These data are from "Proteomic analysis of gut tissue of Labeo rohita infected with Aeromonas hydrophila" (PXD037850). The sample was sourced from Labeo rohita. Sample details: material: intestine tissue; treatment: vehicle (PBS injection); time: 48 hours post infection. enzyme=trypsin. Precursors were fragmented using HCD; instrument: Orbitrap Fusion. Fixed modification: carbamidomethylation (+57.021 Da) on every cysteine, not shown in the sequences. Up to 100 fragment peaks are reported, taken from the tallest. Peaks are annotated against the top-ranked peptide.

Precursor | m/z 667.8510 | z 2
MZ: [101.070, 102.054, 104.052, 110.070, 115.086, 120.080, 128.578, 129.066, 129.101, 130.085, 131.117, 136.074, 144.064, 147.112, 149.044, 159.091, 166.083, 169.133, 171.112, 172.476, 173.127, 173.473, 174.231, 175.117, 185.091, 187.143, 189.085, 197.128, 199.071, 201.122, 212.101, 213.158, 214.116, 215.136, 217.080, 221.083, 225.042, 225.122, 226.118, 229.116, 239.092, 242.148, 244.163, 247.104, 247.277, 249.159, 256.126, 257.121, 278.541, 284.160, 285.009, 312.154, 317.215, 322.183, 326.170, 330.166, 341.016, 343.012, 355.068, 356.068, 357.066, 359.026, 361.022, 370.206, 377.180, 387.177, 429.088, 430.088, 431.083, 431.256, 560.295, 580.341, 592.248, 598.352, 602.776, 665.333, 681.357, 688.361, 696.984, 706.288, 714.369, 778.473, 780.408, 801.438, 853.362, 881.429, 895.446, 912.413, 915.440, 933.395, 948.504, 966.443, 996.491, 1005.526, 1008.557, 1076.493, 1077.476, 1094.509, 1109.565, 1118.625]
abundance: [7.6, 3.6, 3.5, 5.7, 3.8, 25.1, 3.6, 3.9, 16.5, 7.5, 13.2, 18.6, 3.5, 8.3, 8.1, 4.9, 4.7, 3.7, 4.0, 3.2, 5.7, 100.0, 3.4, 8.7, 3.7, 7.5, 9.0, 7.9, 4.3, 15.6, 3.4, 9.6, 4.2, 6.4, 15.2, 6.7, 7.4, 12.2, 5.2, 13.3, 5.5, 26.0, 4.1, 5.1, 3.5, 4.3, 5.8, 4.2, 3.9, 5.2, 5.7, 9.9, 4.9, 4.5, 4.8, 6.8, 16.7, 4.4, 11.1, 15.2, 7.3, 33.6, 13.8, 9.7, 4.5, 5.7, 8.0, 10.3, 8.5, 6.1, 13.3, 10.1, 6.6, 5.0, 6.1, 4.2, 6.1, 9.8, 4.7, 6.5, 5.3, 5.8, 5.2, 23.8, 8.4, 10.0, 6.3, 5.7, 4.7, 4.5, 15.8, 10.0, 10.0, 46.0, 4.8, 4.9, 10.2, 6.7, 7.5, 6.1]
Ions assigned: y1 = 147.11; y3 = 317.22; y4 = 431.26; y5 = 560.30; y6 = 688.36; y7 = 801.44; y8 = 948.50; y9 = 1005.53; y10 = 1118.63; b2 = 217.08; b3 = 330.17; b4 = 387.18; y1-H2O = 129.10; y1-NH3 = 130.09; b2-H2O = 199.07; b3-H2O = 312.15; a2 = 189.09; immonium Q = 101.07; immonium E = 102.05; immonium F = 120.08
Possible peptides:
1) DTIGFLQENGLK, confident, 99%
Mods: none
Calculated monoisotopic mass: 1333.6878 Da
Matched intensity: 26%
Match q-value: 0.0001
Protein match: Prothrombin (ROHU_026980, A0A498MAL1)
Position in protein: 764-775
Protein's organism: Labeo rohita
Neutral mass: 1333.687 Da